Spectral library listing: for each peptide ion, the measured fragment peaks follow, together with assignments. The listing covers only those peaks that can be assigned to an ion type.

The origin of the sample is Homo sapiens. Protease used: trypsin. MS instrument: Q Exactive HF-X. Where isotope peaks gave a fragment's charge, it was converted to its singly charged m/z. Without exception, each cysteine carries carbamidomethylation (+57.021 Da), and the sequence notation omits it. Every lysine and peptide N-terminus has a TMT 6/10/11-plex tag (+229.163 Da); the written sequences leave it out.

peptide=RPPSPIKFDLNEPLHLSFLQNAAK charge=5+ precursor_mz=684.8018
110.071 | 46 <imm. H>
120.081 | 12 <imm. F>
230.170 | 22 <intact tag>
376.275 | 32 <y1>
447.312 | 40 <y2>
518.350 | 13 <y3>
632.393 | 18 <y4>
743.424 | 9 <y5-NH3>
1003.582 | 41 <y7-NH3>
1496.902 | 57 <b9>
1609.989 | 11 <b10>
1724.026 | 12 <b11>
1853.069 | 56 <b12>
1950.122 | 45 <b13>
2063.204 | 100 <b14>
2172.270 | 19 <a15>
2200.263 | 47 <b15>
2382.369 | 55 <b17-H2O>
2400.380 | 36 <b17>
2530.439 | 11 <b18-NH3>
Assignment confidence: near certain, 99%

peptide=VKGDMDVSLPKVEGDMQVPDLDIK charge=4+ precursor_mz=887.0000
101.071 | 5 <imm. Q>
185.092 | 3 <int. PD-CO>
213.087 | 14 <int. PD>
230.170 | 32 <intact tag>
326.171 | 4 <int. PDL>
329.239 | 5 <b1>
376.276 | 30 <y1>
441.198 | 10 <int. PDLD>
489.360 | 36 <y2>
604.387 | 18 <y3>
717.472 | 21 <y4>
832.498 | 12 <y5>
855.480 | 6 <int. PKVEGD>
858.545 | 29 <b4>
929.552 | 91 <y6>
1028.618 | 6 <y7>
1104.614 | 55 <b6>
1203.683 | 11 <b7>
1272.703 | 14 <b8-H2O>
1287.712 | 6 <y9>
1290.714 | 30 <b8>
1385.783 | 11 <b9-H2O>
1403.797 | 21 <b9>
1858.112 | 7 <b11>
1957.179 | 11 <b12>
2086.222 | 19 <b13>
2258.269 | 83 <b15>
2389.308 | 37 <b16>
2489.372 | 30 <a17>
2517.367 | 100 <b17>
2588.441 | 4 <a18>
2616.435 | 23 <b18>
Assignment confidence: near certain, 99%

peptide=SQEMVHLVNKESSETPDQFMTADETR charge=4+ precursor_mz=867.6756
101.071 | 4 <imm. Q>
104.053 | 7 <imm. M>
110.071 | 72 <imm. H>
120.081 | 10 <imm. F>
175.119 | 11 <y1>
213.087 | 11 <int. PD>
230.170 | 19 <intact tag>
251.150 | 4 <int. HL>
276.167 | 25 <y2>
341.145 | 17 <int. PDQ>
405.209 | 29 <y3>
520.236 | 11 <y4>
574.304 | 29 <b3>
591.274 | 20 <y5>
692.321 | 46 <y6>
705.344 | 48 <b4>
776.417 | 13 <a5>
804.413 | 92 <b5>
823.362 | 55 <y7>
913.477 | 17 <a6>
941.471 | 100 <b6>
970.430 | 34 <y8>
1026.561 | 5 <a7>
1054.556 | 35 <b7>
1081.462 | 15 <y9-NH3>
1098.487 | 21 <y9>
1153.626 | 10 <b8>
1213.514 | 16 <y10>
1267.667 | 7 <b9>
1310.568 | 38 <y11>
1411.616 | 4 <y12>
1624.925 | 21 <b10>
1753.967 | 25 <b11>
1822.990 | 4 <b12-H2O>
1841.001 | 14 <b12>
1910.024 | 10 <b13-H2O>
1928.030 | 4 <b13>
2029.080 | 13 <a14>
2039.061 | 15 <b14-H2O>
2057.075 | 60 <b14>
2130.130 | 19 <a15>
2140.113 | 42 <b15-H2O>
2158.124 | 54 <b15>
2315.067 | 18 <y18>
2352.190 | 7 <b17-H2O>
2370.206 | 51 <b17>
2414.132 | 29 <y19>
2498.262 | 22 <b18>
2527.220 | 16 <y20>
Assignment confidence: near certain, 99%

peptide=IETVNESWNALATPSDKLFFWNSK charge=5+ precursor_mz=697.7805
102.055 | 11 <imm. E>
120.081 | 41 <imm. F>
159.092 | 100 <imm. W>
185.128 | 8 <int. AL>
186.087 | 8 <int. NA>
230.170 | 53 <intact tag>
244.093 | 9 <int. NE>
301.130 | 10 <int. WN>
343.254 | 8 <b1>
372.167 | 8 <int. WNA>
376.276 | 49 <y1>
463.308 | 37 <y2>
472.296 | 15 <b2>
555.334 | 10 <b3-H2O>
560.323 | 9 <y3-NH3>
573.345 | 40 <b3>
577.351 | 56 <y3>
657.377 | 14 <int. PSDK>
672.413 | 36 <b4>
770.463 | 26 <int. PSDKL>
786.455 | 29 <b5>
910.499 | 17 <y5>
915.500 | 33 <b6>
917.530 | 17 <int. PSDKLF>
984.519 | 26 <b7-H2O>
1002.531 | 37 <b7>
1170.599 | 13 <b8-H2O>
1356.673 | 10 <b10-NH3>
1373.690 | 53 <b10>
1527.906 | 9 <y8>
1809.999 | 9 <y11-NH3>
1827.023 | 59 <y11>
1928.066 | 11 <y12>
1999.106 | 13 <y13>
Assignment confidence: near certain, 99%